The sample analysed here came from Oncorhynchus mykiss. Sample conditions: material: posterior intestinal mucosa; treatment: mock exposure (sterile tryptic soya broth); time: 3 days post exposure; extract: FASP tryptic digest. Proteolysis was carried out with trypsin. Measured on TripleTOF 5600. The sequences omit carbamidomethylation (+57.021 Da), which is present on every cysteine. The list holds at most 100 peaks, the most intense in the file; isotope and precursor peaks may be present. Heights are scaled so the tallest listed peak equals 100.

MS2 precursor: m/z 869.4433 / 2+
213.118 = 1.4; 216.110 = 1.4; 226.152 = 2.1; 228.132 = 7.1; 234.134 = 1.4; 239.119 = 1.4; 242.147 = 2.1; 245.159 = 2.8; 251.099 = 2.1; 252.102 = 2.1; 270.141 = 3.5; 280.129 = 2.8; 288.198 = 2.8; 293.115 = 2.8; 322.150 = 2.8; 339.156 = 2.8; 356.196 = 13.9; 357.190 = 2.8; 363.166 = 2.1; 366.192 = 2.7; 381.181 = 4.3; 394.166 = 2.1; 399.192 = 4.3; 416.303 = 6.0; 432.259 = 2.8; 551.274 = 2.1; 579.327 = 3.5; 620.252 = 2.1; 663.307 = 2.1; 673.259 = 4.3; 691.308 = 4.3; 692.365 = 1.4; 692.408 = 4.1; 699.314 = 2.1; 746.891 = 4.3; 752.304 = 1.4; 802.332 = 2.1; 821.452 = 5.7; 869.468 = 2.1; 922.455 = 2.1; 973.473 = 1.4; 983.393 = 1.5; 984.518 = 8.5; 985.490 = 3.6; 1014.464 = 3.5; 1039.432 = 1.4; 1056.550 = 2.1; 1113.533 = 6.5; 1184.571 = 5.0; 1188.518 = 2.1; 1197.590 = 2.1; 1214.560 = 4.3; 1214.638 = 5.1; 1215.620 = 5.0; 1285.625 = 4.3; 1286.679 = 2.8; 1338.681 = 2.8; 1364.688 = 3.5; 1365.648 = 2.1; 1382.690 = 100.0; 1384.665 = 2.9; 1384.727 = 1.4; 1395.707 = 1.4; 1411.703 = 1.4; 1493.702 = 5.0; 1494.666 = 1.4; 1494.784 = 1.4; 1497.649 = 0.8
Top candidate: NLQPATEYELFVSAR (99%)
Elemental formula: C78H120N20O25; Precursor error: -0.7 ppm; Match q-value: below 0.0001; Residues whose order the peaks leave open: N1-L2, A5-E7, V12-R15
Peak assignments: 228.132 -> b(2); 293.115 -> int. EY; 356.196 -> b(3); 432.259 -> y(4); 579.327 -> y(5); 692.408 -> y(6); 821.452 -> y(7); 984.518 -> y(8); 1197.590 -> y(10)-NH3; 1285.625 -> y(11); 1364.688 -> y(12)-H2O; 1365.648 -> y(12)-NH3; 1382.690 -> y(12); 1493.702 -> y(13)-NH3